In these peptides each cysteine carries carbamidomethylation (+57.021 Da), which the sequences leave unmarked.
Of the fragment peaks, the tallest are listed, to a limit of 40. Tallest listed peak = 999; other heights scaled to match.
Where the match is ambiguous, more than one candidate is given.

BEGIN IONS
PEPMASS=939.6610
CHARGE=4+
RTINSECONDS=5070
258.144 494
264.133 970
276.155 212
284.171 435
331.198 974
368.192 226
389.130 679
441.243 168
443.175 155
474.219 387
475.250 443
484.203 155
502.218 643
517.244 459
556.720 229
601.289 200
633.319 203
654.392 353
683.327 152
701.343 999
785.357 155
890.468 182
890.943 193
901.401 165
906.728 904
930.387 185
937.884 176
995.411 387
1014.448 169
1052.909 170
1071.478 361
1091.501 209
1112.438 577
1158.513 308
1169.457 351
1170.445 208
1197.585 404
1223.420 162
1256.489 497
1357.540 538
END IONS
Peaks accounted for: b3 (258.14) | y3 (331.20) | b4-H2O (368.19) | internal DKTE (474.22) | y5 (475.25) | b5 (517.24) | y10++ (556.72) | y7-H2O (683.33) | y7 (701.34) | y10-H3PO4 (1014.45) | y11-H3PO4 (1071.48) | y10 (1112.44) | y12-H3PO4 (1158.51) | y11 (1169.46) | y12 (1256.49) | y13 (1357.54)
Proposed peptide: GLSQMTTSADTDVDTSKDKTESVTSGPM(ox)S(ph)PEGSPSK at M+1 (0.50) or GLSQMTTSADTDVDTSKDKTESVTSGP(ox)MS(ph)PEGSPSK at M+1 (0.35)
Positional isomers that this scan does not fully resolve.
From protein: Adducin 2 (ADD2, F7CGX1); Residues: 665-700; Species: Macaca mulatta; Measured neutral mass: 3754.615 Da (M+1 peak)

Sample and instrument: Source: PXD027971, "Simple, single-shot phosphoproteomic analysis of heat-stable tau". Organisms in this study: Macaca mulatta and Rattus norvegicus. Sample details: material: dorsolateral prefrontal cortex; time: 19.5 years of age; age group: aged, low tau phosphorylation; extract: heat-stable fraction, TiO2 phosphopeptide enrichment. Protease: trypsin. The measurements were made on Q Exactive.